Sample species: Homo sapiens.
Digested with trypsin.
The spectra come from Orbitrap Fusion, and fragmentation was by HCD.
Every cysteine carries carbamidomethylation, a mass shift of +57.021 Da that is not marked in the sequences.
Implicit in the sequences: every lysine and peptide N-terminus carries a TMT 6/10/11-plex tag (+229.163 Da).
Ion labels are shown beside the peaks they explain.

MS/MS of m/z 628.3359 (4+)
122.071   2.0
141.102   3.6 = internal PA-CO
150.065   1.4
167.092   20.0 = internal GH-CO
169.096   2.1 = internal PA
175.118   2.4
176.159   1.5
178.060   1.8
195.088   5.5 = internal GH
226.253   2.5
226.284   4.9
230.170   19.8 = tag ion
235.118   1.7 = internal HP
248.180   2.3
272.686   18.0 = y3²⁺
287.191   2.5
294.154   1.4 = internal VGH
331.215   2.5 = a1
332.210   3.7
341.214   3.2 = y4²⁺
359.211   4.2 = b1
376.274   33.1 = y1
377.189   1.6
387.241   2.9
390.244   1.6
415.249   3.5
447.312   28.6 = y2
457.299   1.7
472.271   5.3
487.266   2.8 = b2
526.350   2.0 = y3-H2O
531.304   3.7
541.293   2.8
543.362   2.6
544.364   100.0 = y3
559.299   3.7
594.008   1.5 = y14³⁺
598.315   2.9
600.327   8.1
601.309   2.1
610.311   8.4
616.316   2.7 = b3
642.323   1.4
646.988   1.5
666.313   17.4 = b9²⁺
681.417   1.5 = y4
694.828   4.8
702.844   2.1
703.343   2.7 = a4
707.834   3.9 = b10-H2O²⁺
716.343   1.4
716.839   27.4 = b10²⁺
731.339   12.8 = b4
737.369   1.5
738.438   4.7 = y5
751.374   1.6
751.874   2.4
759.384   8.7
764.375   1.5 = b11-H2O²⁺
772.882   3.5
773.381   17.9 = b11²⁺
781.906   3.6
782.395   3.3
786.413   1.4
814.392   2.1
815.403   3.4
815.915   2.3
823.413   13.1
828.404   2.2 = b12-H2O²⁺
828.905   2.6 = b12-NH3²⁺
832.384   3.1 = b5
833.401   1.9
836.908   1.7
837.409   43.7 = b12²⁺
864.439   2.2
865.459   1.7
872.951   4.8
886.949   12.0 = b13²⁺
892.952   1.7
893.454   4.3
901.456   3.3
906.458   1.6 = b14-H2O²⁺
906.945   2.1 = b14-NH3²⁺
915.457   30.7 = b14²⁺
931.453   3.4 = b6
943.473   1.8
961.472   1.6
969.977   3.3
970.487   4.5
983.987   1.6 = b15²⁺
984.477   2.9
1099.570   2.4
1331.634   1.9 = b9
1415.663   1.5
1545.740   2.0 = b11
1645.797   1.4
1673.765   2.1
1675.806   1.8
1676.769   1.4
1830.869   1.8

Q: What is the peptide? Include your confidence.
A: EQEDTVREDTIQVGHPAK [0.99]

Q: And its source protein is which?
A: EF-hand calcium-binding domain-containing protein 4B (CRACR2A, Q9BSW2), residues 708 to 725.

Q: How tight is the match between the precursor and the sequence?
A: The m/z should be 628.3367 in theory, so the error is -1.3 ppm.

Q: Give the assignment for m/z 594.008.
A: m/z 594.008, ion y14³⁺, the last 14 residues (TVREDTIQVGHPAK), charge 3+.

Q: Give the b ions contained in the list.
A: b1, b2, b3, b4, b5, b6, b9, b10, b11, b12, b13, b14 and b15.